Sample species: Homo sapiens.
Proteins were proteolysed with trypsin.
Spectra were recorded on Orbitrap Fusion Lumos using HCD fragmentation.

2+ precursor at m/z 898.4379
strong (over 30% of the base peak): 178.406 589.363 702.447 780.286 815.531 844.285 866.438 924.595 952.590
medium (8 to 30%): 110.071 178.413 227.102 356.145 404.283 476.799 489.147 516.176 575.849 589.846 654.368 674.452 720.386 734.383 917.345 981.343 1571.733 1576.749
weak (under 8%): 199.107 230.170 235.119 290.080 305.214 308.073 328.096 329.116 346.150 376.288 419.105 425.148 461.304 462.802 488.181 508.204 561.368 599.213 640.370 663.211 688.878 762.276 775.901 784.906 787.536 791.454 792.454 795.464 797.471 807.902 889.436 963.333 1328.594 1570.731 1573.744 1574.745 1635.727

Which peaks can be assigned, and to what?
329.116 -> y2; 489.147 -> y3; 844.285 -> y6; 981.343 -> y7; 404.283 -> b1; 461.304 -> b2; 589.363 -> b3; 702.447 -> b4; 815.531 -> b5; 952.590 -> b6; 476.799 -> b6^2+; 589.846 -> b8^2+; 654.368 -> b9^2+; 734.383 -> b10^2+; 807.902 -> b11^2+; 425.148 -> y3-64; 780.286 -> y6-64; 917.345 -> y7-64; 963.333 -> y7-18; 1328.594 -> y11-64; 376.288 -> a1; 561.368 -> a3; 674.452 -> a4; 787.536 -> a5; 924.595 -> a6; 866.438 -> precursor-64^2+; 889.436 -> precursor-18^2+; 199.107 -> PE-28 internal; 227.102 -> PE internal; 235.119 -> HP internal; 290.080 -> EC(+57.02) internal; 308.073 -> C(+57.02)M(+15.99) internal; 356.145 -> PEE internal; 516.176 -> PEEC(+57.02) internal; 663.211 -> PEEC(+57.02)M(+15.99) internal; 110.071 -> H immonium; 305.214 -> whole tag

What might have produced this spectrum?
1) (+304.21)-VGQILHPEEC(+57.02)M(+15.99)Y - almost certain, 99%

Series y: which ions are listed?
y2, y3, y6 and y7.

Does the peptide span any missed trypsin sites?
It has none.